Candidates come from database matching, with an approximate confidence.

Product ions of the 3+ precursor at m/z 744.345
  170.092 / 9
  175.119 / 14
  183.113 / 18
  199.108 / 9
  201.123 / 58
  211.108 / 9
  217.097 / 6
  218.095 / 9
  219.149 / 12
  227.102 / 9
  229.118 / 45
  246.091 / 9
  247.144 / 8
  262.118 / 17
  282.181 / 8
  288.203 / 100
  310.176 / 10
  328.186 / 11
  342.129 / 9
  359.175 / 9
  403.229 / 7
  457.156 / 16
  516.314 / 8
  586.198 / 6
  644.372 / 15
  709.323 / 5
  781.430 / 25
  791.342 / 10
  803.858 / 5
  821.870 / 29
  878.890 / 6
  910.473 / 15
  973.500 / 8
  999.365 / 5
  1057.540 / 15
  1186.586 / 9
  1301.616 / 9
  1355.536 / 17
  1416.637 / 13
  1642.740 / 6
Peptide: EVVFNPEDDEFEHQLDLR
Match confidence: confident, 99%
PTMs: none
Monoisotopic mass: 2230.0178 Da
Intensity explained: 80%
Bonds covered: 15 of 17
From protein: Nucleophosmin (npm1a, A0A8C4I739)
Position in protein: 25-42
Precursor neutral mass: 2230.013 Da
Residues whose order the peaks leave open: E1-V2, P6-E7
Peak labels: 288.203 is y2, 201.123 is a2, 229.118 is b2, 821.870 is y13^2, 781.430 is y6, 262.118 is internal FN, 457.156 is internal PEDD, 910.473 is y7, 1057.540 is y8, 644.372 is y5, 175.119 is y1, 1416.637 is y11, 219.149 is internal VF-CO, 328.186 is b3, 310.176 is b3-H2O, 342.129 is internal PED, 227.102 is internal PE, 1186.586 is y9, 1301.616 is y10, 211.108 is b2-H2O, 199.108 is internal PE-CO, 516.314 is y4, 247.144 is internal VF, 403.229 is y3, 1642.740 is y13, 878.890 is y14^2, 586.198 is internal PEDDE

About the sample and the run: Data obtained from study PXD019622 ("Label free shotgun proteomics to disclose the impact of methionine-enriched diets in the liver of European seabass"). Species sampled: Dicentrarchus labrax. Experimental condition: material: liver; time: 85 days of feeding. Proteolysis was carried out with trypsin. Data were collected on Q Exactive.